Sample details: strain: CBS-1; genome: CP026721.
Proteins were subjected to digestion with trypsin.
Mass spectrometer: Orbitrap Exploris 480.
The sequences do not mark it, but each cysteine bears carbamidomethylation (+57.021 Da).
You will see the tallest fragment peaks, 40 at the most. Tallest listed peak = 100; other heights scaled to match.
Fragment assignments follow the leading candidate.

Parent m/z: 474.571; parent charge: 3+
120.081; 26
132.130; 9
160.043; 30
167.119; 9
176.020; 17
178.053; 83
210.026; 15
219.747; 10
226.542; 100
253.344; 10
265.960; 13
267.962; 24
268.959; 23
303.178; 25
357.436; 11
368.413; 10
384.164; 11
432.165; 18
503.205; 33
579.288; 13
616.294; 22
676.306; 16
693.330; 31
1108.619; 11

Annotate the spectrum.
303.178 [y2], 579.288 [y4], 693.330 [y5], 432.165 [b3], 503.205 [b4], 616.294 [b5], 676.306 [y5-NH3], 120.081 [Imm-F]

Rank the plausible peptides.
M(ox)HFAIINFEQR
Certainty: 0.99

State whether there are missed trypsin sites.
Zero.

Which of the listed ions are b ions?
b3, b4 and b5.

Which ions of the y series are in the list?
y2, y4 and y5.

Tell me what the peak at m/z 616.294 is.
m/z 616.294 corresponds to b5, i.e. the first 5 residues (MHFAI), charge 1+.